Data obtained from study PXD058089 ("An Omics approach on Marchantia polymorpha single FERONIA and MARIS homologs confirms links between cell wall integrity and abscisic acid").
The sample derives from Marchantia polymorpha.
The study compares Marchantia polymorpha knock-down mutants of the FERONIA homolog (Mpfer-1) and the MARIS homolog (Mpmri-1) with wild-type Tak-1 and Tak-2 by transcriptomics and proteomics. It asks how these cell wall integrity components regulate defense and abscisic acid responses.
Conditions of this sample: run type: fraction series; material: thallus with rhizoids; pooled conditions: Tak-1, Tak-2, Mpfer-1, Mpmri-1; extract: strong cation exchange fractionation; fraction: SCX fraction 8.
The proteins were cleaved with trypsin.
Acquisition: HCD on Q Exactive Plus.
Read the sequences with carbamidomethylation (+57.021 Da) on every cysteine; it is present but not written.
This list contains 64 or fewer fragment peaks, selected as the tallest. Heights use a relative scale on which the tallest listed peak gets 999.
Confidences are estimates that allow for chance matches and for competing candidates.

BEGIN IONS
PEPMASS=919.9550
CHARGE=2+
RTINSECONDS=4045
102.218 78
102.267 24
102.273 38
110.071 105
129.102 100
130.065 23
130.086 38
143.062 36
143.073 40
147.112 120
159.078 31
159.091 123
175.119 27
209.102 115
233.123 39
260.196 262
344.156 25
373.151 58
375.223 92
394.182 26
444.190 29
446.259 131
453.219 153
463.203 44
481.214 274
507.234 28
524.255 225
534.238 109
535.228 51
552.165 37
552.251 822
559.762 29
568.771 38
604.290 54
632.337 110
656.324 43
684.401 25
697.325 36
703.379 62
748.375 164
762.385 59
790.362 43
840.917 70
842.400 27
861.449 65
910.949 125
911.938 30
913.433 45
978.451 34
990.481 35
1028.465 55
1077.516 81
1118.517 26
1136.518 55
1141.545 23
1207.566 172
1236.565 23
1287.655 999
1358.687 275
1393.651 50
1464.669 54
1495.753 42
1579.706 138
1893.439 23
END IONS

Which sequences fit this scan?
ASGQHAPISESAAWADLK (high, 99%)

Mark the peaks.
147.112  y_1 +K
260.196  y_2 +L
375.223  y_3 +D
446.259  y_4 +A
632.337  y_5 +W
703.379  y_6 +A
861.449  y_8 +SA
990.481  y_9 +E
1077.516  y_10 +S
1287.655  y_12 +PI
1358.687  y_13 +A
1495.753  y_14 +H
748.375  y_14^2
840.917  y_16^2 +GQ
159.078  b_2 +AS
344.156  b_4 +GQ
481.214  b_5 +H
552.251  b_6 +A
762.385  b_8 +PI
978.451  b_10 +SE
1136.518  b_12 +SA
568.771  b_12^2
1207.566  b_13 +A
604.290  b_13^2
1393.651  b_14 +W
697.325  b_14^2
1464.669  b_15 +A
1579.706  b_16 +D
790.362  b_16^2
129.102  y_1-H2O
130.086  y_1-NH3
463.203  b_5-H2O
534.238  b_6-H2O
535.228  b_6-NH3
1118.517  b_12-H2O
559.762  b_12-H2O^2
453.219  a_5
524.255  a_6
910.949  precursor-H2O^2
209.102  int. HA
373.151  int. WAD
394.182  int. GQHA
110.071  imm(H)
159.091  imm(W)

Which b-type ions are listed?
b2, b4, b5, b6, b8, b10, b12, b13, b14, b15 and b16.

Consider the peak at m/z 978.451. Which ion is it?
The peak at m/z 978.451 is the ion b_10, which here means the first 10 residues (ASGQHAPISE), charge 1+.